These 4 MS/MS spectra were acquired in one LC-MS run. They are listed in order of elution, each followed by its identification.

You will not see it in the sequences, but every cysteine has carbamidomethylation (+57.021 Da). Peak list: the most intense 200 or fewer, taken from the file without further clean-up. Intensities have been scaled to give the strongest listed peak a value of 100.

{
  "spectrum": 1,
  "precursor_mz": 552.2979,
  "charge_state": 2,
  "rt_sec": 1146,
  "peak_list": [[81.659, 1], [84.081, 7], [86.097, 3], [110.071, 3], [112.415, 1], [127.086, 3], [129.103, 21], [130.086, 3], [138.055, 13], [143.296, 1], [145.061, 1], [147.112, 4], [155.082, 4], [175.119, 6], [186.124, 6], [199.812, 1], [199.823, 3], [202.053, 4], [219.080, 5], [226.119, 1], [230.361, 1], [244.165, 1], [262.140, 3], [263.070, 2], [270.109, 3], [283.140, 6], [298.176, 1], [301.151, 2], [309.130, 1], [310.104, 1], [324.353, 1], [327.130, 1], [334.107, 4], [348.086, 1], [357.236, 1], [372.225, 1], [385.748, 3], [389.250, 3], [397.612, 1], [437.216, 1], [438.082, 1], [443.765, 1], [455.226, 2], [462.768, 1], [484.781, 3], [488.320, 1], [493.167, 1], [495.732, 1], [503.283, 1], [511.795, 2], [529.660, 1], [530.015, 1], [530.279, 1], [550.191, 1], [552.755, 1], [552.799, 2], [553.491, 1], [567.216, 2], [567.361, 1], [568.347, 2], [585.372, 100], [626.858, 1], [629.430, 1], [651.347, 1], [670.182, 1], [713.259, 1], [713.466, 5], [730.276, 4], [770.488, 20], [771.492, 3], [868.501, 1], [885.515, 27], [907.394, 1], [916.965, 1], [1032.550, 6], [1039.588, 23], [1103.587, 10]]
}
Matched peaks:
m/z 175.12: y1 +R
m/z 389.25: y3 +TI
m/z 488.32: y4 +V
m/z 585.37: y5 +P
m/z 713.47: y6 +K
m/z 357.24: y6^2
m/z 770.49: y7 +G
m/z 385.75: y7^2
m/z 885.52: y8 +D
m/z 1032.55: y9 +M(ox)
m/z 219.08: b2 +AM(ox)
m/z 334.11: b3 +D
m/z 372.23: y3-NH3
m/z 567.36: y5-H2O
m/z 568.35: y5-NH3
m/z 155.08: b2-CH4SO
m/z 270.11: b3-CH4SO
m/z 327.13: b4-CH4SO
m/z 455.23: b5-CH4SO
m/z 651.35: b7-CH4SO
m/z 1103.59: prec
m/z 186.12: internal-GK
m/z 263.07: internal-M(ox)D
m/z 298.18: internal-PVT
m/z 301.15: internal-DGK
m/z 84.08: immonium K-NH3
m/z 86.10: immonium L/I
m/z 771.49: y7 isotope
Proposed sequence: AM(ox)DGKPVTIR [99%]
Elemental formula: C46H82N14O15S
Cleavages seen: 8 of 9
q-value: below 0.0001
Observed mass: 1102.581 Da

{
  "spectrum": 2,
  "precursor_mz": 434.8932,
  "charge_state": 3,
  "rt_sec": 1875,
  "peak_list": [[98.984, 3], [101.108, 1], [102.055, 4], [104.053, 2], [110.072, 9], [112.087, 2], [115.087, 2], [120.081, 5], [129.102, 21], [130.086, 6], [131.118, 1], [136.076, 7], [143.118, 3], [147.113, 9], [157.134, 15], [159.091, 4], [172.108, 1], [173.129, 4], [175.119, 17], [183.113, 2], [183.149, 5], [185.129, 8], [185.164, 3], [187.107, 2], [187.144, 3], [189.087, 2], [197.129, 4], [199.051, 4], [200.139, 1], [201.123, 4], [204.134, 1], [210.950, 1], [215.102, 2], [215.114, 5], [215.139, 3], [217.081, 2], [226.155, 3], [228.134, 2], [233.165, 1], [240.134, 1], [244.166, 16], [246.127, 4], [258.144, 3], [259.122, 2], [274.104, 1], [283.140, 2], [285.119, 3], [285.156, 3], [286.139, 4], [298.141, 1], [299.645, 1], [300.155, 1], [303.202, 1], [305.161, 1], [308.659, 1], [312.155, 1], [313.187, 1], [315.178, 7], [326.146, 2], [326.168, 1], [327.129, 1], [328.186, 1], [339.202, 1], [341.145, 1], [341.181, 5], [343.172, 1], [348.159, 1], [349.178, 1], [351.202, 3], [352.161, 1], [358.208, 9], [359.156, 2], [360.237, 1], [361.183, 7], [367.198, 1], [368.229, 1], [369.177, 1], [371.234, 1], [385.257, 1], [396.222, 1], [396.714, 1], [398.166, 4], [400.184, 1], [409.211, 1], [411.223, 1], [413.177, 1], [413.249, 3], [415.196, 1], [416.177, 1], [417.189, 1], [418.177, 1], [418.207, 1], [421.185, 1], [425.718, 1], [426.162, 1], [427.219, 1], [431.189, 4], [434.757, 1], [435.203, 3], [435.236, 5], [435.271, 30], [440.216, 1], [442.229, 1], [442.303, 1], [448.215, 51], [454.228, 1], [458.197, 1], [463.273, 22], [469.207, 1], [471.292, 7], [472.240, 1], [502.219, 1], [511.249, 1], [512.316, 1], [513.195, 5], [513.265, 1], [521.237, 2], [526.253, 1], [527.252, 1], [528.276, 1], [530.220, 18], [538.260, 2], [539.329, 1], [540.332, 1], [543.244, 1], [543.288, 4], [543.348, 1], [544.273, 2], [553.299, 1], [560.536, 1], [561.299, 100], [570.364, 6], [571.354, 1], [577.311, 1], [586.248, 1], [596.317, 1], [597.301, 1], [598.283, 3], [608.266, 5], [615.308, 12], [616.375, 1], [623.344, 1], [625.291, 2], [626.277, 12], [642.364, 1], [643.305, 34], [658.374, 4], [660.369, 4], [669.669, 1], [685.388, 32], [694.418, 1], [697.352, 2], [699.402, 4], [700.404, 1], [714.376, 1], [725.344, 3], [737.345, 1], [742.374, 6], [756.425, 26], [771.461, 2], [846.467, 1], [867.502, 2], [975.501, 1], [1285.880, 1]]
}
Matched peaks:
m/z 175.12: y1 +R
m/z 361.18: y3 +EG
m/z 448.22: y4 +S
m/z 561.30: y5 +I
m/z 660.37: y6 +V
m/z 359.16: b3 +DDK
m/z 416.18: b4 +G
m/z 530.22: b5 +N
m/z 643.31: b6 +L
m/z 742.37: b7 +V
m/z 215.11: y2-NH3
m/z 343.17: y3-H2O
m/z 431.19: y4-NH3
m/z 543.29: y5-H2O
m/z 544.27: y5-NH3
m/z 756.43: y7-NH3
m/z 341.15: b3-H2O
m/z 398.17: b4-H2O
m/z 513.20: b5-NH3
m/z 625.29: b6-H2O
m/z 626.28: b6-NH3
m/z 725.34: b7-NH3
m/z 615.31: a6
m/z 714.38: a7
m/z 173.13: internal-IS-CO
m/z 183.11: internal-IS-H2O
m/z 189.09: internal-SE-CO
m/z 200.14: internal-NL-CO
m/z 201.12: internal-IS
m/z 217.08: internal-SE
m/z 228.13: internal-NL
m/z 274.10: internal-SEG
m/z 285.16: internal-GNL
m/z 413.25: internal-KGNL
m/z 415.20: internal-DKGN
m/z 101.11: immonium K
m/z 102.06: immonium E
m/z 112.09: immonium R-NH3
Proposed sequence: DDKGNLVISEGR [99%]
Elemental formula: C53H91N17O21
Cleavages seen: 8 of 11
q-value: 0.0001
Observed mass: 1301.658 Da
Apparently also in the isolation window: IADVINPK, charge 2, m/z 435.26; its peaks: y1 147.11, b2 185.13, y2 244.17, b3 300.16, y3 358.21, y4 471.29, y5 570.36, y6 685.39

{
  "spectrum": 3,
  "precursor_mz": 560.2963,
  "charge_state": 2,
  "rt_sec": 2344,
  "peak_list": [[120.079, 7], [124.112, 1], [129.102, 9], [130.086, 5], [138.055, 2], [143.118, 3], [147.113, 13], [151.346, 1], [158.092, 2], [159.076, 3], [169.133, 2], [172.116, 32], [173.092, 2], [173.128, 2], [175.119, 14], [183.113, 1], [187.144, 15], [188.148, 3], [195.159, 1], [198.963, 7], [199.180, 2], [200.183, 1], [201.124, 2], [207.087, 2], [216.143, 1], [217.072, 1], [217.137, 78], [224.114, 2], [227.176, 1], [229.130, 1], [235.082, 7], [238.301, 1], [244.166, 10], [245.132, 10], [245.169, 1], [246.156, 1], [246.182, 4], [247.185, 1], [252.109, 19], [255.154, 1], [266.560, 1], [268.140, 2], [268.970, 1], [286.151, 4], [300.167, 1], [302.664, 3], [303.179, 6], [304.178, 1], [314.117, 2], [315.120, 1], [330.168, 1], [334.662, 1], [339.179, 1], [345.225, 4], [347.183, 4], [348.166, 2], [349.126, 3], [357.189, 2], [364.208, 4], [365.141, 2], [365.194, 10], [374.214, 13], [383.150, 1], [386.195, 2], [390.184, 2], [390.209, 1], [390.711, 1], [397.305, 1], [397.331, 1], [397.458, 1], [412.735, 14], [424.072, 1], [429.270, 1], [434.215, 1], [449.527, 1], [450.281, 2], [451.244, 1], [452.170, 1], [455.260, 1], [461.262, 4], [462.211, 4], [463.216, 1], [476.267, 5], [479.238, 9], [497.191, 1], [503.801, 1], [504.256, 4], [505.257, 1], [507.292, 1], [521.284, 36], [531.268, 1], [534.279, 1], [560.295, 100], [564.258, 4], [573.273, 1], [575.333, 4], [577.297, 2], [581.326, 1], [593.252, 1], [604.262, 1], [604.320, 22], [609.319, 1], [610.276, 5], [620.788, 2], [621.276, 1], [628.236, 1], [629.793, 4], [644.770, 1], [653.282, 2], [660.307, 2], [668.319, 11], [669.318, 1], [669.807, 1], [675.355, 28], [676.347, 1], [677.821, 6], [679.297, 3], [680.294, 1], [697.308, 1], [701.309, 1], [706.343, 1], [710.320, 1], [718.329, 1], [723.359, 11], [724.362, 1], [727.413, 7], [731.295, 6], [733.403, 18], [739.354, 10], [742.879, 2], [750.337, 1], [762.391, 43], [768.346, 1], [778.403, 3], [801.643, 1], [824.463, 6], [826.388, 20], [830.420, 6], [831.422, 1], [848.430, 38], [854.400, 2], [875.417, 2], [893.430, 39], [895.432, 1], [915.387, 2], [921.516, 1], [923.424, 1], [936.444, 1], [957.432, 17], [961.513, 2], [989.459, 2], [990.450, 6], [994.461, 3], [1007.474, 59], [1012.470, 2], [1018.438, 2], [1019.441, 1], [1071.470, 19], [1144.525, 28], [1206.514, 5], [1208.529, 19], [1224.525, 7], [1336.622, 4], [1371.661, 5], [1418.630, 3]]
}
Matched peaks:
m/z 175.12: y1 +R
m/z 246.16: y2 +A
m/z 345.23: y3 +V
m/z 476.27: y4 +M
m/z 575.33: y5 +V
m/z 733.40: y7 +GT
m/z 848.43: y8 +D
m/z 961.51: y9 +I
m/z 159.08: b2 +AS
m/z 158.09: y1-NH3
m/z 229.13: y2-NH3
m/z 830.42: y8-H2O
m/z 244.17: a3
m/z 560.30: prec^2
m/z 245.17: a3 isotope
m/z 831.42: y8-H2O isotope
Proposed sequence: ASIDGTVMVAR [90%]
Elemental formula: C46H82N14O16S
Cleavages seen: 8 of 10
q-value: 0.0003
Observed mass: 1118.578 Da
Apparently also in the isolation window: MIINHNMSAM(ox)FAQR, charge 3, m/z 560.60; its peaks: b2 245.13, y2 303.18, y3 374.21, y4 521.28, b5 609.32, y5 668.32, b6 723.36, y6 739.35, y7 826.39, b7 854.40, y8 957.43, b9 1012.47, y9 1071.47, y10 1208.53

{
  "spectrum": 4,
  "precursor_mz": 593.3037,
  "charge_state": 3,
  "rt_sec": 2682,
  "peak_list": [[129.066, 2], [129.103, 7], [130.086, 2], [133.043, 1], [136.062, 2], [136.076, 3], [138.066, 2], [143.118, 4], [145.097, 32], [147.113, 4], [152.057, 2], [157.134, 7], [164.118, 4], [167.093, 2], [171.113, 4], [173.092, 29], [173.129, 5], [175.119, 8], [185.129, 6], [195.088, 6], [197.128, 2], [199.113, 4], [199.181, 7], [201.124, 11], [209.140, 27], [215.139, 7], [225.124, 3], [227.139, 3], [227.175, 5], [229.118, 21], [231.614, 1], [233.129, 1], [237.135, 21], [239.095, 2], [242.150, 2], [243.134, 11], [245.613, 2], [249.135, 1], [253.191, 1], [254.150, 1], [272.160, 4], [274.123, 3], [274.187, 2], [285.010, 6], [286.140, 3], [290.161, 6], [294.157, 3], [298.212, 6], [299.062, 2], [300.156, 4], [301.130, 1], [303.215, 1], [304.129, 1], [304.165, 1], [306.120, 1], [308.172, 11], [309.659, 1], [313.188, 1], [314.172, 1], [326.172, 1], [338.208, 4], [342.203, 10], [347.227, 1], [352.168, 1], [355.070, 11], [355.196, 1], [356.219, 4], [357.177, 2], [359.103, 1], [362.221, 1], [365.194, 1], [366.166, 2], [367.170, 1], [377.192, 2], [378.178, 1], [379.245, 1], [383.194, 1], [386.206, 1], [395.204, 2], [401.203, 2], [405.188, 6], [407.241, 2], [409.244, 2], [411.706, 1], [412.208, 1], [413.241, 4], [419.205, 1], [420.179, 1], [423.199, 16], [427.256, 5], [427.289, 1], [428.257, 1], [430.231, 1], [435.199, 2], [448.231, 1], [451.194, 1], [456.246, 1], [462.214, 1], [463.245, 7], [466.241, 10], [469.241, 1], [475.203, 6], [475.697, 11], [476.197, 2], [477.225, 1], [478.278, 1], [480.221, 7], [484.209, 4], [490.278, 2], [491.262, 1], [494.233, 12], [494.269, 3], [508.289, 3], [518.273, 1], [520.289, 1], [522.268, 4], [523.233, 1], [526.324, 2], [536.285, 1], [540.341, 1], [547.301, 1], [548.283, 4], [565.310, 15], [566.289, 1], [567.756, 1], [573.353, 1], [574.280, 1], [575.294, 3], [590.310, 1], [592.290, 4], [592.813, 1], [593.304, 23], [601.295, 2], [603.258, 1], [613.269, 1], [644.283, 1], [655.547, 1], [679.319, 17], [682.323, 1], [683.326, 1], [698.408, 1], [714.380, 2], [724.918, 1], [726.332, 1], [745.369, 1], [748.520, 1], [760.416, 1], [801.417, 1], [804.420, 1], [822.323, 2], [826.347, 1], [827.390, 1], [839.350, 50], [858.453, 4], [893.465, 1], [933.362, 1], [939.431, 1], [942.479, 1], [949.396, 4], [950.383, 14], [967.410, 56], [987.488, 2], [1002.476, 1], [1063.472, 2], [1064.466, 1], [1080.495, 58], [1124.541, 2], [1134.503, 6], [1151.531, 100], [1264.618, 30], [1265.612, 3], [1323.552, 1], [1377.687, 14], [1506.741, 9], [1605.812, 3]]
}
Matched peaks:
m/z 175.12: y1 +R
m/z 303.22: y2 +K
m/z 463.25: y3 +C
m/z 679.32: y5 +SE
m/z 839.35: y6 +C
m/z 420.18: y6^2
m/z 967.41: y7 +Q
m/z 484.21: y7^2
m/z 1080.50: y8 +L
m/z 1151.53: y9 +A
m/z 1264.62: y10 +I
m/z 1377.69: y11 +L
m/z 1506.74: y12 +E
m/z 1605.81: y13 +V
m/z 173.09: b2 +TA
m/z 272.16: b3 +V
m/z 401.20: b4 +E
m/z 698.41: b7 +LIA
m/z 574.28: y4-H2O
m/z 822.32: y6-NH3
m/z 949.40: y7-H2O
m/z 950.38: y7-NH3
m/z 475.20: y7-H2O^2
m/z 475.70: y7-NH3^2
m/z 1063.47: y8-NH3
m/z 1134.50: y9-NH3
m/z 567.76: y9-NH3^2
m/z 254.15: b3-H2O
m/z 383.19: b4-H2O
m/z 145.10: a2
m/z 593.30: prec^3
m/z 143.12: internal-AV-CO
m/z 157.13: internal-IA-CO
m/z 171.11: internal-AV
m/z 185.13: internal-IA
m/z 199.18: internal-LI-CO
m/z 201.12: internal-VE-CO
m/z 215.14: internal-EL-CO
m/z 225.12: internal-EL-H2O
m/z 227.18: internal-LI
m/z 229.12: internal-VE
m/z 242.15: internal-LQ
m/z 243.13: internal-EL
m/z 298.21: internal-LIA
m/z 300.16: internal-AVE
m/z 313.19: internal-ALQ
m/z 338.21: internal-ELI-H2O
m/z 342.20: internal-VEL
m/z 356.22: internal-ELI
m/z 413.24: internal-AVEL
m/z 427.26: internal-ELIA
m/z 133.04: immonium C(cam)
m/z 428.26: internal-ELIA isotope
m/z 476.20: y7-NH3^2 isotope
m/z 1064.47: y8-NH3 isotope
m/z 1265.61: y10 isotope
Proposed sequence: TAVELIALQCSECKR [99%]
Elemental formula: C73H128N22O25S2
Cleavages seen: 12 of 14
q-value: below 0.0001
Observed mass: 1776.889 Da

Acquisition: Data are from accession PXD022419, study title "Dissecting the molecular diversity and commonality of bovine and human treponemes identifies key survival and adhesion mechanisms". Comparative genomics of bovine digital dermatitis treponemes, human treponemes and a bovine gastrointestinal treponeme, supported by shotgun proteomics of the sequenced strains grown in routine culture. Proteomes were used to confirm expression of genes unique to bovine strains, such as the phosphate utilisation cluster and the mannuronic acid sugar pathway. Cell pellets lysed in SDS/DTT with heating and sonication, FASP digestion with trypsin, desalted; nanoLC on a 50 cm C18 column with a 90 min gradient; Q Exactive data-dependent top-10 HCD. Conditions of this sample: organism: Treponema phagedenis; material: cell pellet. The protein sample was treated with trypsin for digestion. Mass spectrometer used: Q Exactive.